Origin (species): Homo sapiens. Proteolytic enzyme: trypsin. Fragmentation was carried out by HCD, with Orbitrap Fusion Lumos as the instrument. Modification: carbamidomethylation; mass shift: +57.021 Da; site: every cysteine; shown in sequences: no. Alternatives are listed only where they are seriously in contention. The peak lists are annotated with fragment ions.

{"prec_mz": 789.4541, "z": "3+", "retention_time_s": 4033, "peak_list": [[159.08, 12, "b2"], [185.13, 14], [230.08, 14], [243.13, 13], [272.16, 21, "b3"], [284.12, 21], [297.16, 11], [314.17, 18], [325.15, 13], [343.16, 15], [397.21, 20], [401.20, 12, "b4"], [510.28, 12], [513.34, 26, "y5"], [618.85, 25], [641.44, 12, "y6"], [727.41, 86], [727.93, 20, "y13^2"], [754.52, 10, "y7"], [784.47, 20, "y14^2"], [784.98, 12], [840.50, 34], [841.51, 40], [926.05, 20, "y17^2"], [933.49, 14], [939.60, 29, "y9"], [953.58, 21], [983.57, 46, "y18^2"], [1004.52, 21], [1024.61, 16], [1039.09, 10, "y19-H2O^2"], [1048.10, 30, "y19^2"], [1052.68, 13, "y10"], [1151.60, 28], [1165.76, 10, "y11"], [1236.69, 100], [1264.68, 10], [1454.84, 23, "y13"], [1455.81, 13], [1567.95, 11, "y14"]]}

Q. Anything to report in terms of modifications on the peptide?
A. Yes, the peptide has deamidation on N5.

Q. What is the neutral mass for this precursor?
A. 2365.340 Da = 3 × (m/z − 1.00728).

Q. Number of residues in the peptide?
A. Length: 22 residues.

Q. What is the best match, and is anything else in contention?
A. TGLEN[Deamidated]GILLCELLNAIKPGLVK, probable, 95%

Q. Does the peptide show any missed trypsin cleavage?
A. No site was missed.

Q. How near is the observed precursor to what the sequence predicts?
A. m/z (calc) = 789.4503; error = +4.8 ppm.